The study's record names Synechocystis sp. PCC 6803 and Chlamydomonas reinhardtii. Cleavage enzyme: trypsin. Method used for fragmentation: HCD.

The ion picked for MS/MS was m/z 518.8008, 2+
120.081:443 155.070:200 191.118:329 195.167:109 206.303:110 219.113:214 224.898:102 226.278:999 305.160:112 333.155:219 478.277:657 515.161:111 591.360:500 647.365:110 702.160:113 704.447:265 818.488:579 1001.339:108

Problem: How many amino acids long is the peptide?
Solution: It has 9 residues.

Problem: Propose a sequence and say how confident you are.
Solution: AFNLLGVFR (firm, 99%)

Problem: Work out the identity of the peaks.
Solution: 120.081 is immonium F, 191.118 is a2, 219.113 is b2, 305.160 is a3, 333.155 is b3, 478.277 is y4, 591.360 is y5, 704.447 is y6, 818.488 is y7

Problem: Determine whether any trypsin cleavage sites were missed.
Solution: None.

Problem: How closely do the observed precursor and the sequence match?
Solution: Theoretical m/z 518.8006; mass error +0.5 ppm.

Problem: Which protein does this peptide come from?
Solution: Serine/threonine-protein kinase stt7, chloroplastic (STT7, Q84V18, Chlamydomonas reinhardtii), residues 745 to 753 (other genes whose proteins hold it: 1).

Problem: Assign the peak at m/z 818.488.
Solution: What appears at m/z 818.488 is y7, namely the last 7 residues (NLLGVFR), charge 1+.